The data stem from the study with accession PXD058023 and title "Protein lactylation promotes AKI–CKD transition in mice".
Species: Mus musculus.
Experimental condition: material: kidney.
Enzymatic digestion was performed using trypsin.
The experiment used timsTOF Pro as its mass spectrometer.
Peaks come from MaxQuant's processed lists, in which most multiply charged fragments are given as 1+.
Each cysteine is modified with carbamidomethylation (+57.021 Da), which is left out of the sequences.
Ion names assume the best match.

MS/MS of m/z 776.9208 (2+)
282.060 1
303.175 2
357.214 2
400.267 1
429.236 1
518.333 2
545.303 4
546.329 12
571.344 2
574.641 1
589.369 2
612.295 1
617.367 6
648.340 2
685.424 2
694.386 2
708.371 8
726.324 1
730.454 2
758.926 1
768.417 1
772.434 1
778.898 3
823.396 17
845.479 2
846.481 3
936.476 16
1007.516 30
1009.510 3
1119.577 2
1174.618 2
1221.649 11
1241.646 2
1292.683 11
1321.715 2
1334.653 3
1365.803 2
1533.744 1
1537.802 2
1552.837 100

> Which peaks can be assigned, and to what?
y(2) (303.175); y(4) (545.303); y(5) (708.371); y(6) (823.396); y(7) (936.476); y(8) (1007.516); y(9) (1221.649); y(10) (1292.683); b(4) (546.329); b(5) (617.367); b(6) (730.454); b(7) (845.479); y(11)-H2O(2+) (694.386); b(6)-NH3(2+) (357.214); b(9)-H2O (1119.577); a(4) (518.333); a(5) (589.369); prec-NH3(2+) (768.417); prec (1552.837)

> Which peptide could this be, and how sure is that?
FLAK(+86.04)AIDYEIQR
P(correct): 90%
Also possible: n/a

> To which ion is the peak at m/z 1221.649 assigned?
The ion y(9) gives the peak at m/z 1221.649; it corresponds to the last 9 residues (KAIDYEIQR), charge 1+.

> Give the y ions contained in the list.
y2, y4, y5, y6, y7, y8, y9 and y10.

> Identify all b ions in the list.
b4, b5, b6 and b7.